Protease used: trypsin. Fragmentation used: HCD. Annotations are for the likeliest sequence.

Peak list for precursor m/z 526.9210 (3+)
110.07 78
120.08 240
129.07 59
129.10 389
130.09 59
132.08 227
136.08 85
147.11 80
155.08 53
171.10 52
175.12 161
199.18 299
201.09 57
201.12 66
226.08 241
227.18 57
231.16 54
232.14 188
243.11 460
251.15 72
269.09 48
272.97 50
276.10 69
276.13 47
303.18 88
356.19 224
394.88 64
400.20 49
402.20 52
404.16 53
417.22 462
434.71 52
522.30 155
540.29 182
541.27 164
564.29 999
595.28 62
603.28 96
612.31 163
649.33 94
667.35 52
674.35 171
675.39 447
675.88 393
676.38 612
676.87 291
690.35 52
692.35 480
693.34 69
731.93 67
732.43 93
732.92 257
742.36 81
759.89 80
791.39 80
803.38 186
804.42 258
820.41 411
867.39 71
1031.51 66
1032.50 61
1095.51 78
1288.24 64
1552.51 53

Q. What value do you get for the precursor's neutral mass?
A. 1577.741 Da, the result of (m/z minus 1.00728) times 3.

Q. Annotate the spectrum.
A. y4 564.29, y5 692.35, y3 417.22, b2 243.11, y6 820.41, b2-NH3 226.08, immonium F 120.08, b3 356.19, y6-NH3 803.38, b5 541.27, b6 612.31, y1 175.12, y2 303.18, y9 1095.51, internal M(ox)Q 276.10, b6-NH3 595.28, internal GA 129.07, internal M(ox)QQ 404.16, y3-NH3 400.20, internal QF 276.13

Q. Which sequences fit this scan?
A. {"NQLQGAM(ox)QQFNQR": "almost certain"}

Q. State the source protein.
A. NEDD4-like E3 ubiquitin-protein ligase WWP1 (WWP1, Q9H0M0), residues 428 to 440.

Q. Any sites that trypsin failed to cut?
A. No missed cleavages.

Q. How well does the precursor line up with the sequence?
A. By calculation the m/z is 526.9196, which means an error of +2.7 ppm.